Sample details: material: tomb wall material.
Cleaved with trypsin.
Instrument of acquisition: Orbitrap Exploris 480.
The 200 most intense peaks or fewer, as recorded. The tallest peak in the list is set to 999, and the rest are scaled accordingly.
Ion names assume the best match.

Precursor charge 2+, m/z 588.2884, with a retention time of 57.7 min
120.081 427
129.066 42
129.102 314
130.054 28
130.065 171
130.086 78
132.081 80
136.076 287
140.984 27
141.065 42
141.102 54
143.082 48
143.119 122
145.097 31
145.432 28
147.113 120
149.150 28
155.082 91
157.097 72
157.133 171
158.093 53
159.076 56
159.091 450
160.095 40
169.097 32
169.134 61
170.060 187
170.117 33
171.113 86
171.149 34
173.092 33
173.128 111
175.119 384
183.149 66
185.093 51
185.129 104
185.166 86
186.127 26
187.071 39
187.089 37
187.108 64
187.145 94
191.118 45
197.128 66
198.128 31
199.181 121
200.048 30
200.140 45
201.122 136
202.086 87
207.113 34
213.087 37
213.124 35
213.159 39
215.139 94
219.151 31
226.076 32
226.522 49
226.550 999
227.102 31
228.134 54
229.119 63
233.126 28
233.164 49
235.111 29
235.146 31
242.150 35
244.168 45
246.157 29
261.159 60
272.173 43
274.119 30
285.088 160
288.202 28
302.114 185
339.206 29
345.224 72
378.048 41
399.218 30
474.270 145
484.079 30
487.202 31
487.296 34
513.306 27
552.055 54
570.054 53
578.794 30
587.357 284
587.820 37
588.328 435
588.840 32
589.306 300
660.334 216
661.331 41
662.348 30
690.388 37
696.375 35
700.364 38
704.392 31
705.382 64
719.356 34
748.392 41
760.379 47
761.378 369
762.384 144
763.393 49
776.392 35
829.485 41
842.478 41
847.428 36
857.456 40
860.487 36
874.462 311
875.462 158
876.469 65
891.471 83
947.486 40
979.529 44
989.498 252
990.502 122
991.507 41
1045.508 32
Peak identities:
| m/z | ion |
|---|---|
| 175.119 | y1 +R |
| 345.224 | y3 +IG |
| 474.270 | y4 +E |
| 660.334 | y6 +AD |
| 761.378 | y7 +T |
| 874.462 | y8 +L |
| 989.498 | y9 +D |
| 302.114 | b2 +WD |
| 158.093 | y1-NH3 |
| 274.119 | a2 |
| 159.091 | W immonium |
| 160.095 | W immonium M+1 |
| 661.331 | y6 M+1 |
| 762.384 | y7 M+1 |
| 763.393 | y7 M+2 |
| 875.462 | y8 M+1 |
| 876.469 | y8 M+2 |
| 990.502 | y9 M+1 |
| 991.507 | y9 M+2 |
Top candidate: WDLTADEIGR
Match confidence: confident, 99%
Modified residues: none
Precursor error: +0.3 ppm
Backbone bonds with an ion: 7 of 9
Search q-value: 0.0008
Measured neutral mass: 1174.562 Da
Order taken from the database: A5-D6, I8-G9